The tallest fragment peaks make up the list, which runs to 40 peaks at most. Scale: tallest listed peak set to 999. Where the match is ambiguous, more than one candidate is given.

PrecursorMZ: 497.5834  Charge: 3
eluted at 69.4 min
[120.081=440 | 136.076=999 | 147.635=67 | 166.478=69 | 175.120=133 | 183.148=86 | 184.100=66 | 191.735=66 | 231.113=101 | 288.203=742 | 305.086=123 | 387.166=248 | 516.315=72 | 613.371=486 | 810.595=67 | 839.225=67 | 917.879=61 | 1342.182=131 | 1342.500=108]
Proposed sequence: EFQYFYPLDIR [very likely, 90%]
Formula: C73H99N15O19; Monoisotopic mass: 1489.7242 Da; Cleavages seen: 4 of 10; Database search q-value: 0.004; Protein: leucine--tRNA ligase (SMACR_08166, A0A8S8ZKG9); Organism: Sordaria macrospora; Residues the ladder does not order: E1-Y6, L8-D9
Annotation:
immonium F: 120.081
immonium Y: 136.076
y1: 175.120
y2: 288.203
b3-H2O: 387.166
y4: 516.315
y5: 613.371

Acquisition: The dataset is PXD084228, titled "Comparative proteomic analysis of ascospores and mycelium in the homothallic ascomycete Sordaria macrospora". organism=Sordaria macrospora. Sample conditions: genotype: wild type; medium: SWG medium. The proteins had been digested by trypsin. Acquired on Q Exactive HF with HCD.